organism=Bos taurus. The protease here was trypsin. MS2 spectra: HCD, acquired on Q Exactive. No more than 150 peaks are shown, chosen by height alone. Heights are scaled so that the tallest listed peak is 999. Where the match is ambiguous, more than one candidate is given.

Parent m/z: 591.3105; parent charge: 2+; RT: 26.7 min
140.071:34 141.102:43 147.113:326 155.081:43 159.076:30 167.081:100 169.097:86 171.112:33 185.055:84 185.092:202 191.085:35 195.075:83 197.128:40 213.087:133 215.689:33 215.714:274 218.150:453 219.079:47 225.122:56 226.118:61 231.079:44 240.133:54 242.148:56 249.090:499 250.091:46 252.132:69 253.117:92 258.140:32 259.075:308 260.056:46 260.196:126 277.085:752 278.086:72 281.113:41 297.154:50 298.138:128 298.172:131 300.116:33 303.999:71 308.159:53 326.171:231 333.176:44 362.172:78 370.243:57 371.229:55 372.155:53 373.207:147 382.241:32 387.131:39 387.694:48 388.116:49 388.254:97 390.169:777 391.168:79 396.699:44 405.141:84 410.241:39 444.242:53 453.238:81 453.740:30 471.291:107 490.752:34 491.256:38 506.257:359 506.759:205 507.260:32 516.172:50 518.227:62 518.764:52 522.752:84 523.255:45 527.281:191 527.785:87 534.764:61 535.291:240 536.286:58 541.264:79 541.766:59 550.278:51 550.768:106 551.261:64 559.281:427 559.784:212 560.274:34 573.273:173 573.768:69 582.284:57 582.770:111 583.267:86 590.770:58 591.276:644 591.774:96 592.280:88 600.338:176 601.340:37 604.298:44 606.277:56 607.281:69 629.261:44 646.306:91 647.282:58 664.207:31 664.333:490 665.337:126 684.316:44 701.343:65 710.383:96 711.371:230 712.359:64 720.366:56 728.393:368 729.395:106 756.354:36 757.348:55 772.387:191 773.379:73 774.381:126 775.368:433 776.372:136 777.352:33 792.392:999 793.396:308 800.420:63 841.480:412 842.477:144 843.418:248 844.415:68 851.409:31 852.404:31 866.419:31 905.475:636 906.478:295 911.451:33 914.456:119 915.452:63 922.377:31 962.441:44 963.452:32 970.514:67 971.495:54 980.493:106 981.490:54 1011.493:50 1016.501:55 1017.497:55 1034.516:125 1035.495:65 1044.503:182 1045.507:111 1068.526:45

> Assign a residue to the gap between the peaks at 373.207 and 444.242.
The residue mass of alanine (A) is 71.037, which matches the gap of 71.035.

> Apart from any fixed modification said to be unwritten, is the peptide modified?
The answer is no.

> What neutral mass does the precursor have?
Taking the proton mass 1.00728 off the m/z and then multiplying by 2 gives 1180.606 Da.

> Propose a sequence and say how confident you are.
1. LGPAAAQEAPEK	0.99

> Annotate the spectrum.
- y1, 147.113
- b2, 171.112
- y2-H2O, 258.140
- y3, 373.207
- a5, 382.241
- b5, 410.241
- y4, 444.242
- y10²⁺, 506.257
- y10²⁺ iso1, 506.759
- y10²⁺ iso2, 507.260
- y11²⁺, 534.764
- y6-NH3, 684.316
- y6, 701.343
- b8-H2O, 720.366
- y7, 772.387
- b9-NH3, 792.392
- b9-NH3 iso1, 793.396
- y8, 843.418
- y8 iso1, 844.415
- y9, 914.456
- y9 iso1, 915.452
- y10, 1011.493
- b11, 1035.495
- y11, 1068.526

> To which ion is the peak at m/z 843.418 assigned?
The peak at m/z 843.418 is the ion y8, which here means the last 8 residues (AAQEAPEK), charge 1+.

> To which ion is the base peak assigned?
For m/z 792.392, the assignment is b9-NH3: the first 9 residues (LGPAAAQEA), charge 1+ after loss of ammonia.

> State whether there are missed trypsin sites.
None.

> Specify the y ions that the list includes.
y1, y3, y4, y6, y7, y8, y9, y10 and y11.